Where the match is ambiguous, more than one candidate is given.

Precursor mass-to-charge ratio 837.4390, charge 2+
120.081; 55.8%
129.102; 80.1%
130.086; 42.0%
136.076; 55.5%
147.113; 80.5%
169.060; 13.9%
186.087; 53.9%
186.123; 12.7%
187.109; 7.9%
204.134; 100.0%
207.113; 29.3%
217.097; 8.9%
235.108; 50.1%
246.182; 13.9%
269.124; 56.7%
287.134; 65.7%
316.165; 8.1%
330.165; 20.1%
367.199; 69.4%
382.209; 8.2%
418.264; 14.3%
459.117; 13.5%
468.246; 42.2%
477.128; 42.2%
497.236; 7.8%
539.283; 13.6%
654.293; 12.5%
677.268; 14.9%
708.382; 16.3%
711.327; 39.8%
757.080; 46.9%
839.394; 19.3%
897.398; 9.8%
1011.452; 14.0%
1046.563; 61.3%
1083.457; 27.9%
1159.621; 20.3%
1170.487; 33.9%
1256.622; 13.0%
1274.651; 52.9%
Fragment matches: 147.113 [y(1)+]; 246.182 [y(2)+]; 418.264 [y(4)+]; 1046.563 [y(10)+]; 1159.621 [y(11)+]; 1274.651 [y(12)+]; 186.087 [b(2)+]; 287.134 [b(3)+]; 1256.622 [b(12)+]; 129.102 [y(1)-H2O+]; 130.086 [y(1)-NH3+]; 169.060 [b(2)-NH3+]; 269.124 [b(3)-H2O+]; 382.209 [b(4)-H2O+]; 497.236 [b(5)-H2O+]; 330.165 [internal TID]
Assignment: GQTIDIGNKDDVTAVK - 99%
Modifications: none
Monoisotopic mass: 1672.8632 Da
Mass error: +0.2 ppm
Source protein: Ras-related protein RABA1e (RABA1E, O49513)
Protein positions: 195-210
Protein's organism: Arabidopsis thaliana
Residues whose order the peaks leave open: G1-Q2, G7-V12, T13-A14

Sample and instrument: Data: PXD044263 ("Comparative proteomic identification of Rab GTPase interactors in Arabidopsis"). The biological material was derived from Arabidopsis thaliana. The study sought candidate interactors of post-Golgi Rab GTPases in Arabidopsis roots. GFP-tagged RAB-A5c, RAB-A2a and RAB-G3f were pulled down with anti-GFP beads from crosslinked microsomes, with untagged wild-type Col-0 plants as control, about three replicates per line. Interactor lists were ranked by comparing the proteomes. Recorded for this sample: strain: Col-0; material: roots; treatment: naphthyl acetic acid; dose: 5 µM; time: 3 days after treatment (17 days growth); medium: 0.3x Murashige and Skoog, 1% sucrose, liquid; extract: anti-GFP co-immunoprecipitation of crosslinked microsomes. Protease: trypsin. The data come from Q Exactive.